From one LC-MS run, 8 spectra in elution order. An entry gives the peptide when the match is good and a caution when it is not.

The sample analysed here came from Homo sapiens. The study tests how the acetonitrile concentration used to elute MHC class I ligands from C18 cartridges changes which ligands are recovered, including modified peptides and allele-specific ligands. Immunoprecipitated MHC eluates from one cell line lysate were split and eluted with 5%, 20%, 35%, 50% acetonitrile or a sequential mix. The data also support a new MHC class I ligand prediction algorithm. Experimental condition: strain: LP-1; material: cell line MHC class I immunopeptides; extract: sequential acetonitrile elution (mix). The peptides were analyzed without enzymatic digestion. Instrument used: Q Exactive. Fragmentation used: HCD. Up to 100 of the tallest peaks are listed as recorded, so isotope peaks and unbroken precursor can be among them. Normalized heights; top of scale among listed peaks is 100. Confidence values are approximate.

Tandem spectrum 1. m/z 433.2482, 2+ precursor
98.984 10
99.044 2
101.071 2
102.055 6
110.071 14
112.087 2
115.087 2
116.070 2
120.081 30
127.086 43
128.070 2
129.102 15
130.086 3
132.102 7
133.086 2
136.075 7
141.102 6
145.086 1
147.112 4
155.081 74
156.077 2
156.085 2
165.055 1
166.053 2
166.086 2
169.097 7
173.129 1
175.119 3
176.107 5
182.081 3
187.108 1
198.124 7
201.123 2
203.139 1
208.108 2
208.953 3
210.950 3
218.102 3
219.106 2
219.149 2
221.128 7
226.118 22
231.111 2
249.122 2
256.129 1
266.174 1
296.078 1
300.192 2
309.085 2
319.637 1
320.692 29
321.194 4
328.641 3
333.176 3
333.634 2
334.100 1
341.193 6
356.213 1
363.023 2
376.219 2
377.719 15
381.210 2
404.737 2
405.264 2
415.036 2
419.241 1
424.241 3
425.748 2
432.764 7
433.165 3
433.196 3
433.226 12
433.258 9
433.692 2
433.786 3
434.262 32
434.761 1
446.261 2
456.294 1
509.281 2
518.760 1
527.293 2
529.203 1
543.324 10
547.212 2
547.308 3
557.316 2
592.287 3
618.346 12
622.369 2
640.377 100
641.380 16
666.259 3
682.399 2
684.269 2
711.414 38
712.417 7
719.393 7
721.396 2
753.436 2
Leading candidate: GPAPSRPAL
Confidence: 0.98
Also possible: nothing close
Identified fragments: 112.087 imm(R-NH3) | 127.086 a_2 | 132.102 y_1 | 141.102 int. PA-CO | 155.081 b_2 | 156.085 b_2 M+1 | 169.097 int. PA | 198.124 a_3 | 203.139 y_2 | 208.108 b_3-H2O | 226.118 b_3 | 256.129 int. APS | 300.192 y_3 | 320.692 y_6²⁺ | 321.194 y_6²⁺ M+1 | 341.193 int. PSR | 356.213 y_7²⁺ | 404.737 y_8²⁺ | 424.241 p-H2O²⁺ | 456.294 y_4 | 509.281 int. PAPSR | 543.324 y_5 | 622.369 y_6-H2O | 640.377 y_6 | 641.380 y_6 M+1 | 711.414 y_7 | 712.417 y_7 M+1

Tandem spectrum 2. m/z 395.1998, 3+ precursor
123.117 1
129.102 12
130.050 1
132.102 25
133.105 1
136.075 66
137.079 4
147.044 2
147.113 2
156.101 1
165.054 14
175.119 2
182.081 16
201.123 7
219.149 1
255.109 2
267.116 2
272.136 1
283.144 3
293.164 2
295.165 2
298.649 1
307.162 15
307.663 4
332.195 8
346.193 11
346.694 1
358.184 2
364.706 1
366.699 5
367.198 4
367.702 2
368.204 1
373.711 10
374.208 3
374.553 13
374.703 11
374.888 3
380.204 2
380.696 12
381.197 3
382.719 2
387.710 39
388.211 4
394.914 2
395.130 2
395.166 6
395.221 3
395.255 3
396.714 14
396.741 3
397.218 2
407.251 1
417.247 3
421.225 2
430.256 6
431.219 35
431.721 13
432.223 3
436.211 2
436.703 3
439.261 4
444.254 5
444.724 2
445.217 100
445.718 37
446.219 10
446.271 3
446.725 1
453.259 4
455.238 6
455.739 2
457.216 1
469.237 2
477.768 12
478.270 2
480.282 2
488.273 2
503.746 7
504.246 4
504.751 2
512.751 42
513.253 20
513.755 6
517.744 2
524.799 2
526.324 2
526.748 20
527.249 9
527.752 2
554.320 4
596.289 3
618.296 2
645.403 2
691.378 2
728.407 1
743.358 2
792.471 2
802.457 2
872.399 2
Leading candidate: unidentified

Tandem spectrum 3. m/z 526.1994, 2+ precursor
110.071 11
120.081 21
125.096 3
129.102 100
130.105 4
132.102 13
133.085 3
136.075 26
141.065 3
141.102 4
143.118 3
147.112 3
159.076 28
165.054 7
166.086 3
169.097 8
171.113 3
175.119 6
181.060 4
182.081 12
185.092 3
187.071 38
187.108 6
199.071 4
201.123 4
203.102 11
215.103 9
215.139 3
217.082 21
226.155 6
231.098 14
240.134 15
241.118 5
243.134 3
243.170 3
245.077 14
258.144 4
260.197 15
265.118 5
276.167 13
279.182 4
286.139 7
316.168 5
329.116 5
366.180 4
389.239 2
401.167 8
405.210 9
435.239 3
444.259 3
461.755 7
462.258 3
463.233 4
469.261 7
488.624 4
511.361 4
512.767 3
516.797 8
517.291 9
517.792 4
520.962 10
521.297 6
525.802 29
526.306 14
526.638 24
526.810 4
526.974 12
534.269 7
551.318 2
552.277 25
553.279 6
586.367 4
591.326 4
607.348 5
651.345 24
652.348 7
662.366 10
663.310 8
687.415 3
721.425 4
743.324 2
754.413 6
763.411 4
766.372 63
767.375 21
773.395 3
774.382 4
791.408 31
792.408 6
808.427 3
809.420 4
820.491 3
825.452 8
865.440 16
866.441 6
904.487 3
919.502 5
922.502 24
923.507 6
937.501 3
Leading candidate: unidentified

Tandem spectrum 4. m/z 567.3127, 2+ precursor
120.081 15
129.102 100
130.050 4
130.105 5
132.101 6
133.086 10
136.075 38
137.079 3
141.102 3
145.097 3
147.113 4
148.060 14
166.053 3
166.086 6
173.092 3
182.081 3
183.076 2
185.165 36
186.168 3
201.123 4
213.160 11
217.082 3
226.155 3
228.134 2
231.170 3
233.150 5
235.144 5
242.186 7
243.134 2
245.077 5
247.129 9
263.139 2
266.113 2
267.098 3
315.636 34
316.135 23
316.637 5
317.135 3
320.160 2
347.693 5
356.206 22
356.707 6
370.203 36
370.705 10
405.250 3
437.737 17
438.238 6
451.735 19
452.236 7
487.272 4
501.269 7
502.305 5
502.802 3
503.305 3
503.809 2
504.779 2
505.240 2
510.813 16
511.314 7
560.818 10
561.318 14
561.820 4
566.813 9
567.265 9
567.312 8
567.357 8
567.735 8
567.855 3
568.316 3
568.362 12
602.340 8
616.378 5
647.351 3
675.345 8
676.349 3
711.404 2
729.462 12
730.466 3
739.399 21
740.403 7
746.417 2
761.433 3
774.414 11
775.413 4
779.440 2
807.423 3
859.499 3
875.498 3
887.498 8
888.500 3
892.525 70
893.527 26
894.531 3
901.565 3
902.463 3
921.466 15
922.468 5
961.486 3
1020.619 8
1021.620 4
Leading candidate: not identified

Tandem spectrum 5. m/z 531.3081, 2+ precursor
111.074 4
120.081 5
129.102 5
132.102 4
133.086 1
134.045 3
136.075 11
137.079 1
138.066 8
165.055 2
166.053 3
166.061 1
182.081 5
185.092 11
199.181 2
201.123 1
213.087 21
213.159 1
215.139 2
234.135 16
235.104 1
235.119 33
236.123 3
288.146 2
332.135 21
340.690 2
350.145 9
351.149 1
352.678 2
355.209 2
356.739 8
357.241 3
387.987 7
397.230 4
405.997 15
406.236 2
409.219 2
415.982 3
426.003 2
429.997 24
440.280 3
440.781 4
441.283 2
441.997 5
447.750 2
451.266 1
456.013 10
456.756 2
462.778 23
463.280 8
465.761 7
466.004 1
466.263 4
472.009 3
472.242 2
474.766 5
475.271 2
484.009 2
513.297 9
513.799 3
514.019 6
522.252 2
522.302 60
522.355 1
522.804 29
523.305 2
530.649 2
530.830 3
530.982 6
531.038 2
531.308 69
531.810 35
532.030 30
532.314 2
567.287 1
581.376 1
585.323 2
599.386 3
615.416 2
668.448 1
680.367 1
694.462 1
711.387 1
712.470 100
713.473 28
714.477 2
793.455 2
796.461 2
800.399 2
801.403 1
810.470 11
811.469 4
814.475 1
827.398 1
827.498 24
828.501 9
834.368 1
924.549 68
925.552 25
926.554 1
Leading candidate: HPDPTRLLL
Confidence: 0.95
Also possible: nothing close
Identified fragments: 132.102 y_1 | 185.092 int. PD-CO | 213.087 int. PD | 235.119 b_2 | 236.123 b_2 M+1 | 332.135 b_3-H2O | 350.145 b_3 | 351.149 b_3 M+1 | 352.678 b_6²⁺ | 355.209 int. PTR | 356.739 y_6²⁺ | 357.241 y_6²⁺ M+1 | 409.219 b_7²⁺ | 456.756 b_8-H2O²⁺ | 462.778 y_8²⁺ | 463.280 y_8²⁺ M+1 | 465.761 b_8²⁺ | 466.263 b_8²⁺ M+1 | 522.302 p-H2O²⁺ | 522.804 p-H2O²⁺ M+1 | 523.305 p-H2O²⁺ M+2 | 531.308 p²⁺ | 531.810 p²⁺ M+1 | 532.314 p²⁺ M+2 | 567.287 int. PDPTR | 581.376 int. PTRLL | 615.416 y_5 | 680.367 int. PDPTRL | 694.462 y_6-H2O | 712.470 y_6 | 713.473 y_6 M+1 | 714.477 y_6 M+2 | 800.399 b_7-NH3 | 801.403 b_7-NH3 M+1 | 810.470 y_7-NH3 | 811.469 y_7-NH3 M+1 | 827.498 y_7 | 828.501 y_7 M+1 | 924.549 y_8 | 925.552 y_8 M+1 | 926.554 y_8 M+2

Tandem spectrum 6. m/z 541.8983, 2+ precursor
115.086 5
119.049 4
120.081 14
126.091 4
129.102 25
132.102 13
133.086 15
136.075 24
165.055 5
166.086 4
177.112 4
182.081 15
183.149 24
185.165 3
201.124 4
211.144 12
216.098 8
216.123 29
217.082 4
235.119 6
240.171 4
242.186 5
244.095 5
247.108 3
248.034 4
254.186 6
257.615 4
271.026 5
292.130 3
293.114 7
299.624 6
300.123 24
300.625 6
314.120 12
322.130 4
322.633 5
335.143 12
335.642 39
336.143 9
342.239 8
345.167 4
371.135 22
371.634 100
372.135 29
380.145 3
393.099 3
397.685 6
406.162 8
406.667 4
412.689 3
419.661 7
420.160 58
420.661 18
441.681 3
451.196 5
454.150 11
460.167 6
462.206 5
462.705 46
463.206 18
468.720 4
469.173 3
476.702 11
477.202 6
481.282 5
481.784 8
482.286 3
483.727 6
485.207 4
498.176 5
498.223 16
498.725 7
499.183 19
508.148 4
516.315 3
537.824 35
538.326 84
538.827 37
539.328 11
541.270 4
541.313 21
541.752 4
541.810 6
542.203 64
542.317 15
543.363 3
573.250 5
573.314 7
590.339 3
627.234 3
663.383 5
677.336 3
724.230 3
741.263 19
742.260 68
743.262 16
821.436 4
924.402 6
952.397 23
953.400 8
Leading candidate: no confident match

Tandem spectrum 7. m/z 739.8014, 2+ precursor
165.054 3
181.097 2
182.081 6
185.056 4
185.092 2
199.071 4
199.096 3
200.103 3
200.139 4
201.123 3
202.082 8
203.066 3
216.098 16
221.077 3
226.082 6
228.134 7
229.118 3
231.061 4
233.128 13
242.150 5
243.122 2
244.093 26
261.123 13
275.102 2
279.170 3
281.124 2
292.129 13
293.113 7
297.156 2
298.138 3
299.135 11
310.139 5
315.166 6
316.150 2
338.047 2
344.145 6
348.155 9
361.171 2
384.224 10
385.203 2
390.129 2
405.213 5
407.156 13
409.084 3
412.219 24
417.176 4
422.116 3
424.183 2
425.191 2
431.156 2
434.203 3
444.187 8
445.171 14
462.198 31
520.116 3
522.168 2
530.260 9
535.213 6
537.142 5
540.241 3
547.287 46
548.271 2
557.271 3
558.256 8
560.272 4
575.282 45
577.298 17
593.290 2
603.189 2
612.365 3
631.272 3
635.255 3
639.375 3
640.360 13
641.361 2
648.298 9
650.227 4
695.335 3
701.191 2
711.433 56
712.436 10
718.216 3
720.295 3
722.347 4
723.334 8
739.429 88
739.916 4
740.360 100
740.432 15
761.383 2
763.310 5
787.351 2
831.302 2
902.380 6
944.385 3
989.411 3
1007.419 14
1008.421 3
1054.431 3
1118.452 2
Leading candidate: unassigned

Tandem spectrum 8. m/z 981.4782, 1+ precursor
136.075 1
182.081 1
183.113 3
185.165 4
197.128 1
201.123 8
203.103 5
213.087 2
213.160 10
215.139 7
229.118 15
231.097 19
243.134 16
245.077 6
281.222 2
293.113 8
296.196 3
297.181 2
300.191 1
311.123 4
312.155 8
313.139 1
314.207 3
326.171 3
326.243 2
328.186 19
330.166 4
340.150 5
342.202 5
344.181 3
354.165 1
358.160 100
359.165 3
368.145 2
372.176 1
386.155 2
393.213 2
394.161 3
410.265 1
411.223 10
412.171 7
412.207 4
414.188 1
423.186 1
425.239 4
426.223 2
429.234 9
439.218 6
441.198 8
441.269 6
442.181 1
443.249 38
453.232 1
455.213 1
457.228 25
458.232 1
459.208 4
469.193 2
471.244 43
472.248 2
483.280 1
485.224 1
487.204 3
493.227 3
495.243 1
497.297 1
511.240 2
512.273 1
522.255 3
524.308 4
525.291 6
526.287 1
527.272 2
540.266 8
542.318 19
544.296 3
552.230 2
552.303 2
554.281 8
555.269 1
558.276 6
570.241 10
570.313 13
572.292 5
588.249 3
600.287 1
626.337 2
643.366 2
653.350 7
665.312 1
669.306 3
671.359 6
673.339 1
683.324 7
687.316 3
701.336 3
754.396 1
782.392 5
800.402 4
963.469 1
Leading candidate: LEDLVTEY
Confidence: 0.95
Also possible: nothing close
Identified fragments: 136.075 imm(Y) | 182.081 y_1 | 215.139 a_2 | 243.134 b_2 | 293.113 y_2-H2O | 296.196 int. LVT-H2O | 311.123 y_2 | 314.207 int. LVT | 328.186 int. DLV | 330.166 a_3 | 358.160 b_3 | 359.165 b_3 M+1 | 394.161 y_3-H2O | 412.171 y_3 | 429.234 int. DLVT | 443.249 a_4 | 453.232 b_4-H2O | 457.228 int. EDLV | 458.232 int. EDLV M+1 | 471.244 b_4 | 472.248 b_4 M+1 | 493.227 y_4-H2O | 511.240 y_4 | 542.318 a_5 | 552.303 b_5-H2O | 570.313 b_5 | 643.366 a_6 | 653.350 b_6-H2O | 671.359 b_6 | 782.392 b_7-H2O | 800.402 b_7 | 963.469 p-H2O